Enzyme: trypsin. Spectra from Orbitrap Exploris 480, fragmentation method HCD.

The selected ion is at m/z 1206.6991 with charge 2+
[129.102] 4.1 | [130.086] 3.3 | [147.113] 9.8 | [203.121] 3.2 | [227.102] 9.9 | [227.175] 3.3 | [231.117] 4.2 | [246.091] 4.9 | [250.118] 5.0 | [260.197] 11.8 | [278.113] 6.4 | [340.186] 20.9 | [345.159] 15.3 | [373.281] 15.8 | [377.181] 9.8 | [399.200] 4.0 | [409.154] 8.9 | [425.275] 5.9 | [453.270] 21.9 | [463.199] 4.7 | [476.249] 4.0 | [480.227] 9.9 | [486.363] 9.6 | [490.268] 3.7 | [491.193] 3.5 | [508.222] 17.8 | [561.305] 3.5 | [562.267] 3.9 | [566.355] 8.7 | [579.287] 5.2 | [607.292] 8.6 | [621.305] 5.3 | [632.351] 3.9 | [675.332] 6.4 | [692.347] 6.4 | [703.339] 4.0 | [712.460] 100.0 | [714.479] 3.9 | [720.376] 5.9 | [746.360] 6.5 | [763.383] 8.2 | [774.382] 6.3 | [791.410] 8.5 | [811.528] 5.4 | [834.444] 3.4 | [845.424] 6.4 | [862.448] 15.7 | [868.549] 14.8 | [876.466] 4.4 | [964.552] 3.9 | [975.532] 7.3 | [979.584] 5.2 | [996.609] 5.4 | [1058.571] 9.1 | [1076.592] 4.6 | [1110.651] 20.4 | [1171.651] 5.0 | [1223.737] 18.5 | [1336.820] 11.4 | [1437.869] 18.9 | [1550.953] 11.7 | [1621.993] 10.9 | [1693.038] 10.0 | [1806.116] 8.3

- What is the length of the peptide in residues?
  22 residues in total.

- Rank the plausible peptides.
  - VMNYVLAALTLLNQGVPEIIIK | firm

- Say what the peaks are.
  129.102 → y1-18
130.086 → y1-17
147.113 → y1
203.121 → a2
227.102 → int PE
227.175 → int LL
231.117 → b2
246.091 → int MN
250.118 → int NY-28
260.197 → y2
278.113 → int NY
340.186 → int PEI
345.159 → b3
373.281 → y3
377.181 → int NYV
399.200 → int NQGV
409.154 → int MNY
453.270 → int PEII
480.227 → a4
486.363 → y4
490.268 → int NYVL
491.193 → b4-17
508.222 → b4
566.355 → int PEIII
607.292 → b5
712.460 → y6
720.376 → b6
774.382 → b7-17
791.410 → b7
811.528 → y7
845.424 → b8-17
862.448 → b8
868.549 → y8
975.532 → b9
979.584 → y9-17
996.609 → y9
1058.571 → b10-18
1110.651 → y10
1171.651 → b11-18
1223.737 → y11
1336.820 → y12
1437.869 → y13
1550.953 → y14
1621.993 → y15
1693.038 → y16
1806.116 → y17

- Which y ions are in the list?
  y1, y2, y3, y4, y6, y7, y8, y9, y10, y11, y12, y13, y14, y15, y16 and y17.

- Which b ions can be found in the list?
  b2, b3, b4, b5, b6, b7, b8 and b9.

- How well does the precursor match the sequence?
  The expected m/z is 1206.7004, making the error -1.1 ppm.

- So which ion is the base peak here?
  m/z 712.460 is identified as y6, representing the last 6 residues (PEIIIK), charge 1+.